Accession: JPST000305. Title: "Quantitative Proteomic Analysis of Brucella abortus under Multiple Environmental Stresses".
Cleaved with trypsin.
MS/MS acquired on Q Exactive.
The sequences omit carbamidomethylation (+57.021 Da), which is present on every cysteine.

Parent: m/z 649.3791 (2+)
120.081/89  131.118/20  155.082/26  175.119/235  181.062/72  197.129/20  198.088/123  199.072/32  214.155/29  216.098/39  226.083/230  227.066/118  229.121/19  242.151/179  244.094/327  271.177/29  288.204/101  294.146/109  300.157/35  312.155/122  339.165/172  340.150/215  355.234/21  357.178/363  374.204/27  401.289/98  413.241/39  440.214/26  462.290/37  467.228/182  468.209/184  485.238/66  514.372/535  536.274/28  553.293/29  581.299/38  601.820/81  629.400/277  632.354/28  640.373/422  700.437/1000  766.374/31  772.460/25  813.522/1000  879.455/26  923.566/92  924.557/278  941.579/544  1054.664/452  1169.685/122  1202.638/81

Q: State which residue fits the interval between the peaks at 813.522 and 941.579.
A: Taking the difference yields 128.057, in agreement with glutamine (Q), residue mass 128.059.

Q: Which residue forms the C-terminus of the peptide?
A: R (arginine).

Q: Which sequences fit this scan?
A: QDLQIADLIIR, 99%

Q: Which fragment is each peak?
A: y1 +R at 175.119, y2 +I at 288.204, y3 +I at 401.289, y4 +L at 514.372, y5 +D at 629.400, y6 +A at 700.437, y7 +I at 813.522, y8 +Q at 941.579, y9 +L at 1054.664, y10 +D at 1169.685, b2 +QD at 244.094, b3 +L at 357.178, b4 +Q at 485.238, y2-NH3 at 271.177, y8-H2O at 923.566, y8-NH3 at 924.557, y8-H2O++ at 462.290, b2-H2O at 226.083, b2-NH3 at 227.066, b3-H2O at 339.165, b3-NH3 at 340.150, b4-H2O at 467.228, b4-NH3 at 468.209, b5-NH3 at 581.299, b7-H2O at 766.374, b8-H2O at 879.455, a2 at 216.098, precursor-H2O++ at 640.373, internal-LQ-CO at 214.155, internal-DL at 229.121, internal-LQ at 242.151, internal-IAD at 300.157, internal-LQI at 355.234, internal-IADL at 413.241